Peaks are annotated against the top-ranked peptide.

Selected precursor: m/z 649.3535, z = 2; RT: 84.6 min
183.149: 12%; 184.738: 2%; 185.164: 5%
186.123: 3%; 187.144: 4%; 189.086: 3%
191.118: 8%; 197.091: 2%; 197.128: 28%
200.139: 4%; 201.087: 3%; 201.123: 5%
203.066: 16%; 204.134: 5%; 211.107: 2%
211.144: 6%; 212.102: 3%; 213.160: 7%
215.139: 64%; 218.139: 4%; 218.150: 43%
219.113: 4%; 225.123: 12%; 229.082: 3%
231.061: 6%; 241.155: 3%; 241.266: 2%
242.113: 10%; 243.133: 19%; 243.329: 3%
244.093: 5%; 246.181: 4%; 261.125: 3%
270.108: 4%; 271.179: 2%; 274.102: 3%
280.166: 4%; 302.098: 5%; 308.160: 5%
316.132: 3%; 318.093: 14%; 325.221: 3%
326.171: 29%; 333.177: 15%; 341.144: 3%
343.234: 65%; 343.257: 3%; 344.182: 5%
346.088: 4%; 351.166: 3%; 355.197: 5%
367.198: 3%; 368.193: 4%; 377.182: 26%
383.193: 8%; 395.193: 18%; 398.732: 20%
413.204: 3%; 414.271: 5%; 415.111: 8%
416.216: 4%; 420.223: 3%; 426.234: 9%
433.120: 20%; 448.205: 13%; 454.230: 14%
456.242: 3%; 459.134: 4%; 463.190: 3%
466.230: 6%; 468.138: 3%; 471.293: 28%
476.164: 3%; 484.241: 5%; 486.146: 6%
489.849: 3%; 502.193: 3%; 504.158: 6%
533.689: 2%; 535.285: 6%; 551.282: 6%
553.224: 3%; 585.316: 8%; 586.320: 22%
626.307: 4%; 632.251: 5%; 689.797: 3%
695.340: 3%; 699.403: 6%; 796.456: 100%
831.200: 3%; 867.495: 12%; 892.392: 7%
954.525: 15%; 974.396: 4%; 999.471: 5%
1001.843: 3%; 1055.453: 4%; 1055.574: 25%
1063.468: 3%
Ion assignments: y8 = 796.456, y3 = 343.234, a2 = 215.139, b3-H2O = 326.171, internal-PV = 197.128, y5 = 471.293, y11 = 1055.574, y6 = 586.320, y8++ = 398.732, b2 = 243.133, y10 = 954.525, internal-PIDGA = 454.230, b2-H2O = 225.123, internal-PI-CO = 183.149, y9 = 867.495, internal-PIDG = 383.193, internal-PI = 211.144, y7 = 699.403, internal-PIDGAP = 551.282, y4 = 414.271, internal-DGA = 244.093, b5-H2O = 484.241, b3 = 344.182, y2 = 246.181, internal-DGAP = 341.144, b4-H2O = 413.204, internal-TS = 189.086, y3-H2O = 325.221
Assignment: ELTSAPIDGAPVK - 0.99
Modifications: none
Molecular formula: C57H96N14O20
Monoisotopic mass: 1296.6925 Da
Bonds covered: 10 of 12
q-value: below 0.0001
Protein: Uncharacterized protein (CT1924, Q8KB65)

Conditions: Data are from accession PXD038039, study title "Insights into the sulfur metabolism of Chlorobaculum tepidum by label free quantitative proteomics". The sample was obtained from Chlorobaculum tepidum TLS. The sample: material: whole cell lysate; time: 20 hours post incubation. The proteins were cleaved with trypsin. Precursors were fragmented using HCD.